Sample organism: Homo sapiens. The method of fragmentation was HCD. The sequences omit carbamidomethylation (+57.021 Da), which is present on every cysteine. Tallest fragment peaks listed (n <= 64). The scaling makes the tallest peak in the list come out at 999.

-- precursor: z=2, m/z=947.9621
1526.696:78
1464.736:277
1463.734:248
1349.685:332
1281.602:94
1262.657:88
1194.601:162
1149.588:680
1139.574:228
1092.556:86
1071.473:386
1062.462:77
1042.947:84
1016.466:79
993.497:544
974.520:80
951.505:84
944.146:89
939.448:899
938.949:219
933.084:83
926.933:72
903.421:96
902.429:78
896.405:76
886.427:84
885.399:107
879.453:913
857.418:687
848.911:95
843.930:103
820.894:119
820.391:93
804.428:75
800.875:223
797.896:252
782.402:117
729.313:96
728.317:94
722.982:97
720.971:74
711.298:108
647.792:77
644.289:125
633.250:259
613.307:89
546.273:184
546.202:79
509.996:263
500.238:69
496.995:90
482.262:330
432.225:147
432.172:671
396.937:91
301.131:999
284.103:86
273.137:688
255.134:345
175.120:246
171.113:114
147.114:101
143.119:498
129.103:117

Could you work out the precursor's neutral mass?
(m/z − 1.00728) × 2 = 1893.910 Da.

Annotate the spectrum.
| m/z | ion |
|---|---|
| 301.131 | b2 |
| 879.453 | y7 |
| 939.448 | parent-NH3^2+ |
| 273.137 | a2 |
| 857.418 | b15^2+ |
| 1149.588 | y10 |
| 432.172 | b3 |
| 993.497 | y8 |
| 143.119 | internal LG-CO |
| 1349.685 | y12 |
| 1464.736 | y13 13C |
| 633.250 | b5 |
| 797.896 | y14^2+ |
| 1463.734 | y13 |
| 800.875 | b14^2+ |
| 938.949 | parent-H2O^2+ |
| 546.273 | y4 |
| 432.225 | y3 |
| 782.402 | y6 |
| 171.113 | internal LG |
| 885.399 | b8-NH3 |
| 729.313 | b6-NH3 |
| 848.911 | b15-NH3^2+ |
| 728.317 | b6-H2O |
| 1262.657 | y11 |
| 284.103 | b2-NH3 |
| 1092.556 | y9 |
| 1016.466 | b9 |
| 902.429 | b8 |

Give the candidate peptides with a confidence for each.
{"NWMNSLGVNPHVNHLY": "high"}

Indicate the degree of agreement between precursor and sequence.
Theoretical m/z 947.9545; mass error +8.0 ppm.

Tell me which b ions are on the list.
b2, b3, b5, b8, b9, b14 and b15.

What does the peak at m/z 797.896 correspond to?
What appears at m/z 797.896 is y14^2+, namely the last 14 residues (MNSLGVNPHVNHLY), charge 2+.